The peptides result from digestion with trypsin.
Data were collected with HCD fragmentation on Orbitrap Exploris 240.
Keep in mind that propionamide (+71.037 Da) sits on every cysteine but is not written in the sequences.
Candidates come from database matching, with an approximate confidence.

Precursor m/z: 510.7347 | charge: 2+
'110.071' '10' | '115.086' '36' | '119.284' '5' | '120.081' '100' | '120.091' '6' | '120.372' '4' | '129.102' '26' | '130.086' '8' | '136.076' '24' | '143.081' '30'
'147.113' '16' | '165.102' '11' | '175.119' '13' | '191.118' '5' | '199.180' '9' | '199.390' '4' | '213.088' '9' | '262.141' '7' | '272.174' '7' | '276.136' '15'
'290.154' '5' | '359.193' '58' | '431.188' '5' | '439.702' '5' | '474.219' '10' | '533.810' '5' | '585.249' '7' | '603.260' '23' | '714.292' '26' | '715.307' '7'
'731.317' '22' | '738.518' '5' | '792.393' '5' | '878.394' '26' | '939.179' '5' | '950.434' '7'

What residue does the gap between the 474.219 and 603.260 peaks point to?
That is a gap of 129.041, so it matches glutamate (E) (residue mass 129.043).

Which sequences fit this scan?
* AAFQEDPDK (99%)

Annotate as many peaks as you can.
147.113 (y1+); 262.141 (y2+); 359.193 (y3+); 474.219 (y4+); 603.260 (y5+); 731.317 (y6+); 878.394 (y7+); 439.702 (y7++); 143.081 (b2+); 290.154 (b3+); 129.102 (y1-H2O+); 130.086 (y1-NH3+); 585.249 (y5-H2O+); 714.292 (y6-NH3+); 431.188 (y7-NH3++); 115.086 (a2+); 213.088 (internal-DP); 276.136 (internal-FQ); 120.081 (Imm-F)